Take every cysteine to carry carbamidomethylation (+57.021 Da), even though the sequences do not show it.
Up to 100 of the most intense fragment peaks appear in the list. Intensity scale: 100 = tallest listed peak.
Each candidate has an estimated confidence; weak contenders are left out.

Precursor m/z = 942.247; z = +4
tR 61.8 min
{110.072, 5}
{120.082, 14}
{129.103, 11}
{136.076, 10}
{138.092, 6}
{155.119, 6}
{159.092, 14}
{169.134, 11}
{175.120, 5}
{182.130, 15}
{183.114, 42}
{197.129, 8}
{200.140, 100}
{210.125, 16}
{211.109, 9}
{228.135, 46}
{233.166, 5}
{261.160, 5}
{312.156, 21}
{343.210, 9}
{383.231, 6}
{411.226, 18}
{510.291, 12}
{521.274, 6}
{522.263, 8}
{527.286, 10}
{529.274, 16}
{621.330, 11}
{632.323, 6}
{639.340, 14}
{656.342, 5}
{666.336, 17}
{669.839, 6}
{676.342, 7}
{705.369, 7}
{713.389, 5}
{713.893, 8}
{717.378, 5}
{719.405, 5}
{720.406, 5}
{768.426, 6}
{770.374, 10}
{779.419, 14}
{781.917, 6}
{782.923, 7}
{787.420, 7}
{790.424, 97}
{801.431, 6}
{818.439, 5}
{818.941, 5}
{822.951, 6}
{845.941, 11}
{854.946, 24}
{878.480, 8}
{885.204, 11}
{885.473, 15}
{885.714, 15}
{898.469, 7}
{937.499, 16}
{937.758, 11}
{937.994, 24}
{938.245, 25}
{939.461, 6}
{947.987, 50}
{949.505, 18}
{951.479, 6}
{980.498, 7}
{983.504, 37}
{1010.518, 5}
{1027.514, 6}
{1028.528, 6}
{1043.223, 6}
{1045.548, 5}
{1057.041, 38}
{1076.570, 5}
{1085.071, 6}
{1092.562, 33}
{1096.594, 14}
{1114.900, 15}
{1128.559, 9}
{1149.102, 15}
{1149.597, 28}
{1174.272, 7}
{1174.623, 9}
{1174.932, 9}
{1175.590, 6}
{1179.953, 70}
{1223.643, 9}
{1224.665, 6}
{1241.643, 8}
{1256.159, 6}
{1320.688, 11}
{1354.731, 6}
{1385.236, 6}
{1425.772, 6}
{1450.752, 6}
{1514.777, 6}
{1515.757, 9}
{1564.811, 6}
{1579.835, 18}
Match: QVPVDVVEMKETIIAFAWEPNGSKFAVLHGEAPR isolated at M+1
Estimated probability: 90%
Mods: none; Chemical formula: C172H266N44O49S; Calculated mass: 3763.9396 Da; Share of listed intensity explained: 68%; Backbone bonds with an ion: 19 of 33; Protein: Eukaryotic translation initiation factor 3 subunit B (EIF3B, P55884); Protein positions: 553-586
What each peak is:
m/z 110.072: immonium H
m/z 120.082: immonium F
m/z 159.092: immonium W
m/z 169.134: internal-VP-CO
m/z 175.120: y1
m/z 197.129: internal-VP
m/z 200.140: a2
m/z 210.125: b2-H2O
m/z 211.109: b2-NH3
m/z 228.135: b2
m/z 312.156: internal-PVD
m/z 343.210: y3
m/z 411.226: internal-VPVD
m/z 510.291: internal-PVDVV
m/z 521.274: b5-H2O
m/z 522.263: b5-NH3
m/z 527.286: y15 3+
m/z 529.274: y5
m/z 621.330: b6-NH3
m/z 632.323: y17 3+
m/z 639.340: internal-PVDVVE
m/z 666.336: y6
m/z 669.839: b12-NH3 2+
m/z 719.405: b7-H2O
m/z 720.406: b7-H2O isotope
m/z 779.419: y7
m/z 781.917: y15-NH3 2+
m/z 782.923: b14-NH3 2+
m/z 790.424: y15 2+
m/z 818.439: b15-NH3 2+
m/z 818.941: b15-NH3 2+ isotope
m/z 845.941: y16-H2O 2+
m/z 854.946: y16 2+
m/z 878.480: y8
m/z 937.499: p-H2O 4+
m/z 937.758: p-H2O 4+ isotope
m/z 939.461: y17-NH3 2+
m/z 947.987: y17 2+
m/z 983.504: y18 2+
m/z 1043.223: y28 3+
m/z 1057.041: y19 2+
m/z 1092.562: y20 2+
m/z 1096.594: y10
m/z 1149.102: y21 2+
m/z 1149.597: y21 2+ isotope
m/z 1179.953: y32 3+
m/z 1256.159: y23 2+
m/z 1320.688: y24 2+
m/z 1450.752: b13-H2O
m/z 1514.777: y27 2+
m/z 1579.835: y15

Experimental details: Sample organism: Homo sapiens. Proteolysis: trypsin. Peptide fragmentation: HCD.